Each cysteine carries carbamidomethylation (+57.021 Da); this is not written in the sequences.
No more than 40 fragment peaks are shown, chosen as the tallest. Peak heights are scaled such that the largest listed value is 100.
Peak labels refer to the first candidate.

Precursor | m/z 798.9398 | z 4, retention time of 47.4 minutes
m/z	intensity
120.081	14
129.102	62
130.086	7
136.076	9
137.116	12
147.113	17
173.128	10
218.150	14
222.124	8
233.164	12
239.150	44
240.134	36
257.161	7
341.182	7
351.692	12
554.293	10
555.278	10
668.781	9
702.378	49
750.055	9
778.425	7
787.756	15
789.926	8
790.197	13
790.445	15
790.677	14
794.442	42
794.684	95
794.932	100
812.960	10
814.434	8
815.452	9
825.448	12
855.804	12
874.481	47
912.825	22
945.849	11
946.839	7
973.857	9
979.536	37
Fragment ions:
m/z 120.081: b2-H2O^2
m/z 129.102: y1-H2O
m/z 130.086: y1-NH3
m/z 147.113: y1
m/z 218.150: y2
m/z 239.150: b2-H2O
m/z 240.134: b2-NH3
m/z 257.161: b2
m/z 341.182: b3-NH3
m/z 351.692: y8^2
m/z 554.293: b5-H2O
m/z 555.278: b5-NH3
m/z 702.378: y8
m/z 794.442: precursor-H2O^4
m/z 794.684: precursor-NH3^4
m/z 794.932: precursor-NH3^4+i
m/z 812.960: y17^2
m/z 815.452: y9
m/z 874.481: y26^3
m/z 912.825: y27^3
m/z 945.849: y28^3
m/z 979.536: y29^3
Sequence: QKTVDGPSGKLWRDGRGALQNIIPASTGAAK
Estimated confidence: 90%
Mods: none
Chemical formula: C138H230N44O43
Theoretical neutral mass: 3191.7163 Da
Matched intensity: 78%
Bonds covered: 9 of 30
Protein's organism: Homo sapiens
Precursor neutral mass: 3191.730 Da

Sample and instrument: Species of origin: Homo sapiens. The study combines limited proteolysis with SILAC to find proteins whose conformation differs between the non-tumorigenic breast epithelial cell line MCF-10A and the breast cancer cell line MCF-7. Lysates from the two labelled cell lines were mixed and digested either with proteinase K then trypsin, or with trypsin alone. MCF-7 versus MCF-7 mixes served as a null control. Conditions of this sample: strain: MCF-7; material: cell lysate; method: SILAC, Q Exactive; silac pair: MCF-7 vs MCF-7 control. Fragmentation mode: HCD.